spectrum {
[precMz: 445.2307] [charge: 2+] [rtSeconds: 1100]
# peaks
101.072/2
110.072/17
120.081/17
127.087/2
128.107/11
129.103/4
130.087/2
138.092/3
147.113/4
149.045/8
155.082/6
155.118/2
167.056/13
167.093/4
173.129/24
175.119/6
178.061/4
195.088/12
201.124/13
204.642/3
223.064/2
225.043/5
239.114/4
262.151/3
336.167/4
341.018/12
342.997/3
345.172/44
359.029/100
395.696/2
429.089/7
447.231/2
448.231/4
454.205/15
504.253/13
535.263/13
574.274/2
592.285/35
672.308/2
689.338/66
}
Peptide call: VTPGSWSR
Match probability: 99%
Alternative assignments: none close
PTMs: none
Backbone bonds with an ion: 7 of 7
Protein: Zinc finger protein 280B (ZNF280B, Q86YH2)
Protein's organism: Homo sapiens
Precursor neutral mass: 888.447 Da
Identified fragments: y6+ 689.338; y6++ 345.172; y5+ 592.285; a2+ 173.129; b2+ 201.124; y4+ 535.263; internal PG 155.082; y1+ 175.119; y6-H2O++ 336.167; y3+ 448.231; y2+ 262.151; internal PG-CO 127.087; y5-H2O+ 574.274; y6-NH3+ 672.308; y7++ 395.696

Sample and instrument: In terms of species, the sample is from Homo sapiens. The peptides result from digestion with trypsin. The peptide ions were fragmented by HCD.